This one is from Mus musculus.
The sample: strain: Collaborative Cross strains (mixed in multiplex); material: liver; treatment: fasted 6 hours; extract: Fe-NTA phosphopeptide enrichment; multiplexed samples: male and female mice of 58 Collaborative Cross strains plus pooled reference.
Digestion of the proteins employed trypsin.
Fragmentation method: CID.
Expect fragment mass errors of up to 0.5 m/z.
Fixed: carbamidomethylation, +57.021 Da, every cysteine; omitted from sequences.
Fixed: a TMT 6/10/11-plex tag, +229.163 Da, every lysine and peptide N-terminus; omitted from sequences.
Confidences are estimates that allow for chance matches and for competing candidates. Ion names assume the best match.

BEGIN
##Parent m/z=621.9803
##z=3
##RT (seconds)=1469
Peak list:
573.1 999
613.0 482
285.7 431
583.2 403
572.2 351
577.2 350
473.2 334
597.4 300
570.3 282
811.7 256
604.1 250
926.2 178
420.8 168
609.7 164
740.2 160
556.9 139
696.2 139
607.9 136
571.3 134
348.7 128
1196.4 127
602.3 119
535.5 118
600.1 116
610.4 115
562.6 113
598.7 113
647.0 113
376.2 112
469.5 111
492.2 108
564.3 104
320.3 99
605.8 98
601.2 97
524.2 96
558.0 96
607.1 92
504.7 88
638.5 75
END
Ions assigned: y1 +K 376.2, y2 +P 473.2, y3 +P 570.3, y3++ 285.7, y7++ 469.5, y9++ +GE 562.6, b4 572.2, b6 +PA 740.2, b9++ +GEG 492.2, b10++ +S 535.5, b11++ +G 564.3, y5-H3PO4++ 348.7, y7-H3PO4++ 420.8, b12-H3PO4 1196.4, y3 13C 571.3
Sequence: SPGTPAGEGSGS[+79.9663]PPK
Confidence: 0.98
Theoretical neutral mass: 1862.9181 Da | Protein: Alpha-adducin (Add1, Q9QYC0) | Species: Mus musculus